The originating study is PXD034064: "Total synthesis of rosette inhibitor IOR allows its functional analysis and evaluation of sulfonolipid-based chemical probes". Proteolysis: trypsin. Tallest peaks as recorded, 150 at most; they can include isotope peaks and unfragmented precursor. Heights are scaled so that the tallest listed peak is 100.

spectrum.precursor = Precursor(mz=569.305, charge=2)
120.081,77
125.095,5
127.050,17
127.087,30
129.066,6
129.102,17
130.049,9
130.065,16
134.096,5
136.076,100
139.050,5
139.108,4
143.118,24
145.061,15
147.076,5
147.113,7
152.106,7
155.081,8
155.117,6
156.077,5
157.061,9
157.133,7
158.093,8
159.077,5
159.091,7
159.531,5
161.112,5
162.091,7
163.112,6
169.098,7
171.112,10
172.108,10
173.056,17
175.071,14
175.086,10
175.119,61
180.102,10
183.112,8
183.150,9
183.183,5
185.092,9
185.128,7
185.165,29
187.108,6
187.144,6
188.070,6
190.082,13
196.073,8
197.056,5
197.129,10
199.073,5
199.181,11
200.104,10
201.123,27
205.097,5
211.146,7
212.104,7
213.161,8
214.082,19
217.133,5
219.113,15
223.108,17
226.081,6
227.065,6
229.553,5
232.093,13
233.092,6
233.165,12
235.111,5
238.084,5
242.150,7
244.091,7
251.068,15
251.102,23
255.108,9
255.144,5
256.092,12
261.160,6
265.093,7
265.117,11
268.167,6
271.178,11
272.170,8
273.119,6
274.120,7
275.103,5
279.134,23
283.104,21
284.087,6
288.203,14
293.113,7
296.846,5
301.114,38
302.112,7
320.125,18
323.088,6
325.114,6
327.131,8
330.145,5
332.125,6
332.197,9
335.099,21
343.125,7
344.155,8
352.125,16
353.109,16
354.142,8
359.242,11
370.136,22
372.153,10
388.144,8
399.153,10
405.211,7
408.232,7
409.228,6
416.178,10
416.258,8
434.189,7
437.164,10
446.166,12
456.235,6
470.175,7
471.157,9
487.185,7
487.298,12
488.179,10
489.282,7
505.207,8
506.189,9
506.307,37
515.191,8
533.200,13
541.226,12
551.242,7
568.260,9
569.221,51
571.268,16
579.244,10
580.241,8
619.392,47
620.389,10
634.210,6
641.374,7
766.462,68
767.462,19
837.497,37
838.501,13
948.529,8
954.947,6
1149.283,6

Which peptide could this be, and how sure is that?
GDQAFIFAIR
Probability: 99%
Alternative assignments: nothing close

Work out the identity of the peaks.
120.081 is imm F; 145.061 is a2; 158.093 is y1-NH3; 173.056 is b2; 175.119 is y1; 271.178 is y2-NH3; 273.119 is a3; 283.104 is b3-H2O; 284.087 is b3-NH3; 288.203 is y2; 301.114 is b3; 332.197 is int. AFI; 344.155 is a4; 354.142 is b4-H2O; 359.242 is y3; 372.153 is b4; 489.282 is y4-NH3; 506.307 is y4; 619.392 is y5; 766.462 is y6; 767.462 is y6 13C; 837.497 is y7; 838.501 is y7 13C; 948.529 is y8-NH3

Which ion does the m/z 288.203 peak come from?
Assignment for m/z 288.203: y2, i.e. the last 2 residues (IR), charge 1+.